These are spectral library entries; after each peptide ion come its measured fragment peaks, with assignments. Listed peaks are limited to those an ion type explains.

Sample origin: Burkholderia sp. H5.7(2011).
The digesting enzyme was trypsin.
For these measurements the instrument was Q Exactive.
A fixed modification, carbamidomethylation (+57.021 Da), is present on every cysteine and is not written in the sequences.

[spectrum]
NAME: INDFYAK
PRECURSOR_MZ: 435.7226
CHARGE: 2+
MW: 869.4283
| Ion m/z | Intensity | ion |
| :-: | :-: | :-: |
| 84.082 | 903 | immonium K-NH3 |
| 86.097 | 10000 | immonium L/I |
| 120.081 | 1051 | immonium F |
| 129.103 | 1599 | y1-H2O |
| 130.087 | 583 | y1-NH3 |
| 136.076 | 2825 | immonium Y |
| 147.113 | 973 | y1 |
| 200.140 | 348 | a2 |
| 207.114 | 118 | YA-CO internal |
| 211.108 | 244 | b2-NH3 |
| 218.150 | 960 | y2 |
| 228.135 | 219 | b2 |
| 230.077 | 439 | ND internal |
| 235.108 | 264 | YA internal |
| 263.103 | 314 | DF internal |
| 283.145 | 138 | FY-CO internal |
| 311.141 | 151 | FY internal |
| 377.146 | 1241 | NDF internal |
| 381.213 | 925 | y3 |
| 426.165 | 242 | DFY internal |
| 528.282 | 602 | y4 |
| 540.212 | 197 | NDFY internal |
| 643.308 | 562 | y5 |
| 740.326 | 441 | y6-NH3 |
| 757.351 | 1074 | y6 |
How sure: high, 99%

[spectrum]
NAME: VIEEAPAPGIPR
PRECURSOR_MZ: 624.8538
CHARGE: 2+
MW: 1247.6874
| Ion m/z | Intensity | ion |
| :-: | :-: | :-: |
| 102.056 | 225 | immonium E |
| 141.102 | 198 | AP-CO internal |
| 169.097 | 352 | AP internal |
| 175.119 | 245 | y1 |
| 185.165 | 4546 | a2 |
| 201.087 | 248 | EA internal |
| 213.160 | 2542 | b2 |
| 215.139 | 196 | IE-CO internal |
| 231.098 | 167 | EE-CO internal |
| 240.134 | 102 | APA internal |
| 241.082 | 439 | EE-H2O internal |
| 243.134 | 739 | IE internal |
| 255.145 | 351 | y2-NH3 |
| 259.093 | 1103 | EE internal |
| 268.166 | 155 | PGI internal |
| 272.172 | 901 | y2 |
| 312.119 | 550 | EEA-H2O internal |
| 323.172 | 148 | PAPG internal |
| 330.130 | 1381 | EEA internal |
| 342.203 | 814 | b3 |
| 354.213 | 496 | y7++ |
| 372.178 | 560 | IEE internal |
| 389.734 | 150 | y8++ |
| 436.255 | 251 | PAPGI internal |
| 514.289 | 193 | a5 |
| 522.305 | 277 | y5-NH3 |
| 539.331 | 2100 | y5 |
| 542.287 | 193 | b5 |
| 610.367 | 493 | y6 |
| 690.392 | 140 | y7-NH3 |
| 707.421 | 10000 | y7 |
| 778.459 | 2406 | y8 |
| 889.489 | 181 | y9-H2O |
| 907.500 | 1570 | y9 |
| 1018.531 | 316 | y10-H2O |
| 1036.544 | 3025 | y10 |
How sure: high, 99%

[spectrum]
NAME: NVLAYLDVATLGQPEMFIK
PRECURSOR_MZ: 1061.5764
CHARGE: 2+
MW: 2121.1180
| Ion m/z | Intensity | ion |
| :-: | :-: | :-: |
| 147.113 | 1018 | y1 |
| 186.124 | 3911 | a2 |
| 214.119 | 6006 | b2 |
| 227.103 | 493 | PE internal |
| 260.198 | 1337 | y2 |
| 299.171 | 465 | LGQ internal |
| 299.207 | 524 | a3 |
| 327.203 | 6113 | b3 |
| 348.192 | 555 | LAY internal |
| 358.142 | 535 | PEM internal |
| 381.211 | 428 | b4-NH3 |
| 398.239 | 5586 | b4 |
| 407.267 | 1791 | y3 |
| 463.221 | 506 | AYLD internal |
| 505.209 | 1632 | PEMF internal |
| 533.305 | 493 | a5 |
| 538.308 | 1880 | y4 |
| 544.278 | 1333 | b5-NH3 |
| 561.305 | 3220 | b5 |
| 618.296 | 1018 | PEMFI internal |
| 657.358 | 573 | b6-NH3 |
| 674.384 | 1179 | b6 |
| 764.402 | 10000 | y6 |
| 789.408 | 1335 | b7 |
| 871.457 | 526 | b8-NH3 |
| 875.431 | 1320 | y7-NH3 |
| 949.483 | 8979 | y8 |
| 959.536 | 534 | b9 |
| 1042.545 | 556 | b10-H2O |
| 1163.613 | 4084 | y10 |
| 1234.653 | 5220 | y11 |
| 1333.732 | 1931 | y12 |
| 1448.759 | 3718 | y13 |
| 1561.836 | 2354 | y14 |
| 1724.911 | 1766 | y15 |
| 1795.957 | 540 | y16 |
How sure: fairly high, 90%

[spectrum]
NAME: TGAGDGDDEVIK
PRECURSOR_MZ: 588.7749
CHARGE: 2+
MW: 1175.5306
| Ion m/z | Intensity | ion |
| :-: | :-: | :-: |
| 84.045 | 591 | immonium E-H2O |
| 84.081 | 880 | immonium K-NH3 |
| 86.097 | 921 | immonium L/I |
| 101.071 | 1405 | GA-CO internal |
| 129.066 | 1466 | GA internal |
| 129.103 | 1219 | y1-H2O |
| 130.086 | 872 | y1-NH3 |
| 131.082 | 2435 | a2 |
| 141.066 | 443 | b2-H2O |
| 147.113 | 2053 | y1 |
| 159.077 | 10000 | b2 |
| 173.056 | 418 | GD internal |
| 186.088 | 367 | GAG internal |
| 212.102 | 470 | b3-H2O |
| 230.114 | 2063 | b3 |
| 244.092 | 612 | AGD internal |
| 245.076 | 234 | DE internal |
| 260.197 | 1360 | y2 |
| 269.125 | 238 | b4-H2O |
| 287.135 | 417 | b4 |
| 301.113 | 414 | GAGD internal |
| 344.147 | 437 | DEV internal |
| 359.265 | 775 | y3 |
| 384.150 | 274 | b5-H2O |
| 402.161 | 464 | b5 |
| 417.125 | 312 | GDDE internal |
| 488.312 | 767 | y4 |
| 529.246 | 315 | y11-H2O++ |
| 579.765 | 467 | p-H2O++ |
| 603.334 | 953 | y5 |
| 671.221 | 253 | b8-H2O |
| 689.238 | 240 | b8 |
| 718.360 | 571 | y6 |
| 775.387 | 3035 | y7 |
| 890.412 | 1757 | y8 |
| 929.414 | 347 | y9-H2O |
| 947.434 | 4702 | y9 |
| 1018.468 | 1744 | y10 |
| 1075.483 | 876 | y11 |
How sure: high, 99%

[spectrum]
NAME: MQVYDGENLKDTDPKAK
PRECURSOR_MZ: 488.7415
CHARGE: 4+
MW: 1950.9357
| Ion m/z | Intensity | ion |
| :-: | :-: | :-: |
| 136.076 | 7002 | immonium Y |
| 147.113 | 1031 | y1 |
| 159.077 | 644 | GE-CO internal |
| 187.072 | 626 | GE internal |
| 200.139 | 1798 | y2-H2O |
| 213.640 | 645 | y4-NH3++ |
| 218.150 | 2450 | y2 |
| 222.152 | 10000 | y4++ |
| 226.155 | 1803 | PK internal |
| 228.134 | 616 | QV internal |
| 235.143 | 2021 | VY-CO internal |
| 243.080 | 1541 | b2-NH3 |
| 251.103 | 485 | YD-CO internal |
| 260.106 | 6338 | b2 |
| 263.139 | 523 | VY internal |
| 279.099 | 825 | YD internal |
| 297.193 | 711 | PKA internal |
| 301.114 | 257 | GEN internal |
| 328.235 | 483 | y3-H2O |
| 346.245 | 1674 | y3 |
| 359.174 | 1213 | b3 |
| 416.141 | 274 | DGEN internal |
| 425.289 | 505 | y4-H2O |
| 443.297 | 6738 | y4 |
| 460.200 | 1192 | KDTD internal |
| 658.344 | 1409 | y12++ |
| 715.860 | 2195 | y13++ |
| 774.395 | 1235 | y7 |
| 797.392 | 1696 | y14++ |
How sure: high, 99%